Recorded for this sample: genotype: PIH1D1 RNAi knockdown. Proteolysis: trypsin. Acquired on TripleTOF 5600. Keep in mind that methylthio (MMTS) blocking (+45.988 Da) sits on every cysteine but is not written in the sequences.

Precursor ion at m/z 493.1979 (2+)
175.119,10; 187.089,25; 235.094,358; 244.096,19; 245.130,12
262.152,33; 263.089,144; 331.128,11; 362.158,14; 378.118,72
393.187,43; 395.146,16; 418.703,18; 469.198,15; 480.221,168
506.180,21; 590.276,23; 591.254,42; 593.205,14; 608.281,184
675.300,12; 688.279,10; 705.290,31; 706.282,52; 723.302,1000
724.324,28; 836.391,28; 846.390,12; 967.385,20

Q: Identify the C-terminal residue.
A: Arginine (R).

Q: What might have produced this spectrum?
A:
* CLDQSMSR | confident

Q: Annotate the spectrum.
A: 723.30 -> y6, 235.09 -> a2, 608.28 -> y5, 480.22 -> y4, 263.09 -> b2, 378.12 -> b3, 706.28 -> y6-NH3, 393.19 -> y3, 591.25 -> y5-NH3, 262.15 -> y2, 705.29 -> y6-H2O, 836.39 -> y7, 590.28 -> y5-H2O, 506.18 -> b4, 244.10 -> internal-DQ, 418.70 -> y7 2+, 362.16 -> y6 2+, 593.21 -> b5, 245.13 -> y2-NH3, 331.13 -> internal-DQS, 175.12 -> y1